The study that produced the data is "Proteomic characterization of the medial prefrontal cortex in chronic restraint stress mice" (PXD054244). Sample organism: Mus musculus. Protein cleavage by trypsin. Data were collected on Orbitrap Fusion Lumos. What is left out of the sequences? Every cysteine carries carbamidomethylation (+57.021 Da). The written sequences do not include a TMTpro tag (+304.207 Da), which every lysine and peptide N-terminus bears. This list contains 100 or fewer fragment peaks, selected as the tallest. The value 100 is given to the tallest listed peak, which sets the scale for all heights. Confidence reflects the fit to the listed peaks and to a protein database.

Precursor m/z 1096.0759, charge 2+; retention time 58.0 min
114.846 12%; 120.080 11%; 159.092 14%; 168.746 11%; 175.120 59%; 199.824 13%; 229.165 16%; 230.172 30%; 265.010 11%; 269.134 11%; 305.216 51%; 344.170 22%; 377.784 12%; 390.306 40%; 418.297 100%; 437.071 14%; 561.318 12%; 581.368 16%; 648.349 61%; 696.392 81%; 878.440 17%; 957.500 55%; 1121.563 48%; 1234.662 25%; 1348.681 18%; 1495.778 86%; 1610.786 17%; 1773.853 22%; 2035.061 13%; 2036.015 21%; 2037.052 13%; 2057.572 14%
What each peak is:
175.120  y1+
561.318  y4+
648.349  y5+
878.440  y7+
1121.563  y10+
1234.662  y11+
1348.681  y12+
1495.778  y13+
1610.786  y14+
1773.853  y15+
418.297  b1+
581.368  b2+
696.392  b3+
957.500  b5+
344.170  y2-NH3+
390.306  a1+
120.080  imm(F)
159.092  imm(W)
305.216  intact tag
Interpretation: LYDFNLGSVTESSLWR (very strong, 99%)
Modifications: only the fixed ones
Chemical formula: C94[13C]7H152N22[15N]2O30
Calculated mass: 2190.1282 Da
Precursor error: +4.1 ppm
Intensity explained: 80%
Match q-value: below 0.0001
Protein match: VPS10 domain-containing receptor SorCS3 (Sorcs3, Q8VI51)
Residues: 214-229
Neutral mass: 2190.137 Da